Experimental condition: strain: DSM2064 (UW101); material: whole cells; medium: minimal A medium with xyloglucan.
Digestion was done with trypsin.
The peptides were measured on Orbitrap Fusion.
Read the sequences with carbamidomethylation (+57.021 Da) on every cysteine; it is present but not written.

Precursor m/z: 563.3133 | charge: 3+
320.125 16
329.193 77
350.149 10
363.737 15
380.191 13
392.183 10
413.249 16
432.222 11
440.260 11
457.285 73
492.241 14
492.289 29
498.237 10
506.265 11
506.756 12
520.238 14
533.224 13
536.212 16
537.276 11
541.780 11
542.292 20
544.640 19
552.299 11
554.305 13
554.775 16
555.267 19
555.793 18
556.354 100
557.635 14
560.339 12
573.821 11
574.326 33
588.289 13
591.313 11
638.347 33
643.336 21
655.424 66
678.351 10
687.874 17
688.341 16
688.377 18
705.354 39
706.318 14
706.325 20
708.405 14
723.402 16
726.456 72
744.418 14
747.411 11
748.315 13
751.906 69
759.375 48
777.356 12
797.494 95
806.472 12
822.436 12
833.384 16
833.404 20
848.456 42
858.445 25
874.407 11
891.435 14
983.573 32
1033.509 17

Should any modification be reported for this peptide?
No, there is none to report.

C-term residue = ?
Arginine, symbol R.

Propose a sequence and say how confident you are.
GKGAVEYWAAVVKPGR
Certainty: 99%

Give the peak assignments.
556.354 = y5+, 797.494 = y8+, 329.193 = y3+, 457.285 = y4+, 726.456 = y7+, 751.906 = y14++, 655.424 = y6+, 705.354 = b7+, 638.347 = y11++, 983.573 = y9+, 492.289 = y9++, 542.292 = b6+, 688.377 = y12++ isotope, 1033.509 = b10+, 687.874 = y12++, 723.402 = y13++, 413.249 = b5+, 363.737 = y7++, 891.435 = b8+, 557.635 = precursor-NH3+++, 874.407 = b8-NH3+, 573.821 = y10++, 440.260 = y4-NH3+, 350.149 = int(YW), 392.183 = int(VEY)

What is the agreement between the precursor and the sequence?
Error -1.5 ppm vs. calculated m/z 563.3141.